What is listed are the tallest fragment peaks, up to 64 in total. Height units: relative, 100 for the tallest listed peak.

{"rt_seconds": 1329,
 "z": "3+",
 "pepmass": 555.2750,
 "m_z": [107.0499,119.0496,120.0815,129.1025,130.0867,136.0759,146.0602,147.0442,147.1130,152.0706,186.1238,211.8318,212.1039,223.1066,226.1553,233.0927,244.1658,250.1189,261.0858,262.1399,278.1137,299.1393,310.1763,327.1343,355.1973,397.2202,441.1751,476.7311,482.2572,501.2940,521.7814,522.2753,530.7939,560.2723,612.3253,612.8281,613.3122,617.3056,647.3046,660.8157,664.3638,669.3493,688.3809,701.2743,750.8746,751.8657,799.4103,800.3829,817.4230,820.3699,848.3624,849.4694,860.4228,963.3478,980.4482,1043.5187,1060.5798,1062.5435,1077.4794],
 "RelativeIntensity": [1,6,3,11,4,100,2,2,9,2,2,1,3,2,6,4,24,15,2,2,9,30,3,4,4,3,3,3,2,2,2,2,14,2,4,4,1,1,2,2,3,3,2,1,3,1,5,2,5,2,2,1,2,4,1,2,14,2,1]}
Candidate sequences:
- YYNYPNK[Carbamidomethyl]YKEPK, probability 0.85
Mods: carbamidomethylation on K7
Molecular formula: C79H110N18O22
Share of listed intensity explained: 81%
Bonds covered: 10 of 11
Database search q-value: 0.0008
Organism: Clostridioides difficile
Order not fixed by the main ion series: K9-E10
Matched peaks: immonium Y (136.0759), a(2) (299.1393), y(2) (244.1658), internal-YN-28 (250.1189), y(8) (1060.5798), y(8)^2 (530.7939), y(1)-18 (129.1025), y(1) (147.1130), internal-YN (278.1137), y(2)-18 (226.1553), internal-PNK[Carbamidomethyl]YKE (817.4230), y(1)-17 (130.0867), y(9)^2 13C (612.8281), y(9)^2 (612.3253), y(3)-18 (355.1973), b(2) (327.1343), internal-PNK[Carbamidomethyl] (397.2202), y(11)^2 (750.8746), y(5) (664.3638), b(3) (441.1751), internal-PN (212.1039), y(10)^2 (669.3493), internal-PNK[Carbamidomethyl]YK (688.3809), y(8)-18^2 (521.7814), y(4) (501.2940), y(8)-17^2 (522.2753), y(7)^2 (482.2572), y(6) (849.4694)

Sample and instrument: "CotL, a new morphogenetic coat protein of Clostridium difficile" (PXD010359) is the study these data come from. The material is from Clostridioides difficile 630. Sample conditions: strain: 630; material: spores; extract: total spore proteins, urea 8 M. Digestion: trypsin. Acquisition details: instrument Q Exactive HF, fragmentation HCD.